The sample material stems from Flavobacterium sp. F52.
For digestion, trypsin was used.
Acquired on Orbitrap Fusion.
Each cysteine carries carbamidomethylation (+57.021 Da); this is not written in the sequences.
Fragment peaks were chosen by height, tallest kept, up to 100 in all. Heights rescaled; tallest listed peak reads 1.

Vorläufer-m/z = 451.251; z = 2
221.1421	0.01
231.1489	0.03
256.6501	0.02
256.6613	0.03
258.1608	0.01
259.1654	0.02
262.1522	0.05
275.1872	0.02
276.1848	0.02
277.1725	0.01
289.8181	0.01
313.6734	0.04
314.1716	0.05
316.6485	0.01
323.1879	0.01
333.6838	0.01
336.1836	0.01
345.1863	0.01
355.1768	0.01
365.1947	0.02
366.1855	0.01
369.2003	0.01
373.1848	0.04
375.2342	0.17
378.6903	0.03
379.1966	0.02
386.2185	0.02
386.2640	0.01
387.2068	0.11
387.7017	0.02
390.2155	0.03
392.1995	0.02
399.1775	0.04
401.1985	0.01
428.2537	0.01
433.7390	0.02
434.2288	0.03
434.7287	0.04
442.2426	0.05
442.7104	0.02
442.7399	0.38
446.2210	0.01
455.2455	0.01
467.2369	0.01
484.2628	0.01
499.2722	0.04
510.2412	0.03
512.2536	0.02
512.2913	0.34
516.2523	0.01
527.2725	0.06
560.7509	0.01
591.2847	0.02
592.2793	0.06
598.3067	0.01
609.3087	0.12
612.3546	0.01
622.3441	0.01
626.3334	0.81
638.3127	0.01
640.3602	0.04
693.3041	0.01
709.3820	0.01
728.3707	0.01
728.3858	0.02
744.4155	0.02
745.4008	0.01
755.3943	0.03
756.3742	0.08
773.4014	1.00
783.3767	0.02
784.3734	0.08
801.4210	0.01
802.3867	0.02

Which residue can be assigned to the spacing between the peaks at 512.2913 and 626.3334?
The two peaks differ by 114.0421; this matches asparagine (N), residue mass 114.0429.

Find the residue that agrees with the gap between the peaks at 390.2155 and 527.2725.
It works out to 137.0570, which fits histidine (H) (residue mass 137.0589).

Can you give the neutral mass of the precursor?
In daltons, 900.487, from (m/z − 1.00728) × 2.

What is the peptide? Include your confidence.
{"KFNHLSR": 0.99}

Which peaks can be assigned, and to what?
- 256.6501: y(4)++
- 258.1608: b(2)-H2O
- 262.1522: y(2)
- 313.6734: y(5)++
- 365.1947: int(NHL)
- 373.1848: b(3)-NH3
- 375.2342: y(3)
- 378.6903: y(6)-NH3++
- 387.2068: y(6)++
- 390.2155: b(3)
- 399.1775: int(FNH)
- 442.2426: prec-H2O++
- 442.7399: prec-NH3++
- 510.2412: b(4)-NH3
- 512.2913: y(4)
- 527.2725: b(4)
- 609.3087: y(5)-NH3
- 622.3441: b(5)-H2O
- 626.3334: y(5)
- 640.3602: b(5)
- 709.3820: b(6)-H2O
- 755.3943: y(6)-H2O
- 756.3742: y(6)-NH3
- 773.4014: y(6)

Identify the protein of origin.
Large ribosomal subunit protein bL17 (rplQ, A0A1G5J9F7, Flavobacterium anhuiense), residues 6 to 12.

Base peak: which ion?
Ion: y(6). m/z: 773.4014. Corresponds to the last 6 residues (FNHLSR), charge 1+.